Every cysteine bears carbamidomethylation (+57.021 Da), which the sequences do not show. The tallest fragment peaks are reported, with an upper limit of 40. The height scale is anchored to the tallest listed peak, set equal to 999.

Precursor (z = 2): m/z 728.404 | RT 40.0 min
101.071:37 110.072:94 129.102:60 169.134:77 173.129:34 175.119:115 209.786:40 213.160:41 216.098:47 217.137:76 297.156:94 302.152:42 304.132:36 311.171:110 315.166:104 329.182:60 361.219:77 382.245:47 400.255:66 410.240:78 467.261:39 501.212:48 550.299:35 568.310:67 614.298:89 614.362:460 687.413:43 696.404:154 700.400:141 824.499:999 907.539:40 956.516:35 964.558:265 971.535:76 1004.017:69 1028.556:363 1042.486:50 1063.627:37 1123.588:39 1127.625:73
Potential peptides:
* IGGTVGM[+15.9949]PLPGVSVR | 99%
Elemental formula: C63H110N18O19S
Matched intensity: 74%
Cleavages seen: 7 of 14
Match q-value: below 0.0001
Residues the ladder does not order: I1-T4, P8-L9, P10-V12, S13-V14
Fragment matches: 175.119 = y1, 361.219 = y3, 614.362 = y6, 824.499 = y8, 971.535 = y9, 1028.556 = y10, 1127.625 = y11, 329.182 = b4, 907.539 = y9-CH4SO, 964.558 = y10-CH4SO, 1063.627 = y11-CH4SO, 311.171 = b4-H2O, 410.240 = b5-H2O, 467.261 = b6-H2O, 568.310 = b7-CH4SO, 614.298 = b7-H2O, 696.404 = parent-CH4SO²⁺, 216.098 = internal GGT, 304.132 = internal VGM[+15.9949], 315.166 = internal GGTV

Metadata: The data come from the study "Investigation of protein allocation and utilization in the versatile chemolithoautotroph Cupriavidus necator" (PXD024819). Source species: Cupriavidus necator H16. The sample was digested using trypsin. Spectra were recorded on Q Exactive HF using HCD fragmentation.